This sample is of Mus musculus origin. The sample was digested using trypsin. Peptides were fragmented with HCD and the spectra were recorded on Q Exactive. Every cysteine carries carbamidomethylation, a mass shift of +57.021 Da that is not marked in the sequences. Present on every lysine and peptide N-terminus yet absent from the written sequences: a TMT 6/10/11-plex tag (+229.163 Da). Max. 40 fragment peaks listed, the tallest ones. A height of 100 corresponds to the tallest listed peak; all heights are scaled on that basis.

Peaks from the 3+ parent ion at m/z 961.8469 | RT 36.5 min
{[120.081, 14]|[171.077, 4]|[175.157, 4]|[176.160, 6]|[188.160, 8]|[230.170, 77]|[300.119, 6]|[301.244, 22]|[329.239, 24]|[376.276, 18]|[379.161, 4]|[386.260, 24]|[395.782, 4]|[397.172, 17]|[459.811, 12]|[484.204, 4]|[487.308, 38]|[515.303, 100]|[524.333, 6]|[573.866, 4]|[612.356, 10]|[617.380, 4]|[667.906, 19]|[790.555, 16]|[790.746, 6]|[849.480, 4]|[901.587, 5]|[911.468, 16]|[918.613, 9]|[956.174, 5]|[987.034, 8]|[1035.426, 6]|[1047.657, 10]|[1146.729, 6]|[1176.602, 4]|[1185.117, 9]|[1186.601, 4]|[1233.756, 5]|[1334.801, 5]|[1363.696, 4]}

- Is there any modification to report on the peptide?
  No, there is none to report.

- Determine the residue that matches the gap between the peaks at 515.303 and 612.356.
  Measured gap 97.053 versus residue mass 97.053: a match to proline (P).

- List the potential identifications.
  1) VGEPPSDSTSFTDTSVEQGKK [99%]

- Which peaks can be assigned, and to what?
  b3 (515.303); tag ion (230.170); a3 (487.308); b1 (329.239); b2 (386.260); a1 (301.244); y8²⁺ (667.906); y1 (376.276); internal PPSD (397.172); y3 (790.555); b7 (911.468); imm F (120.081); y4²⁺ (459.811); y5 (1047.657); b4 (612.356); y18²⁺ (1185.117); y4 (918.613); y14²⁺ (987.034); y5²⁺ (524.333); internal PSD (300.119); y6 (1146.729); y7 (1233.756); precursor-NH3³⁺ (956.174); y8 (1334.801); y4-NH3 (901.587); y3²⁺ (395.782); y7²⁺ (617.380); y11²⁺ (849.480); y18-NH3²⁺ (1176.602); y6²⁺ (573.866); internal PPSDS (484.204)

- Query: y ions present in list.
  y1, y3, y4, y5, y6, y7, y8, y11, y14 and y18.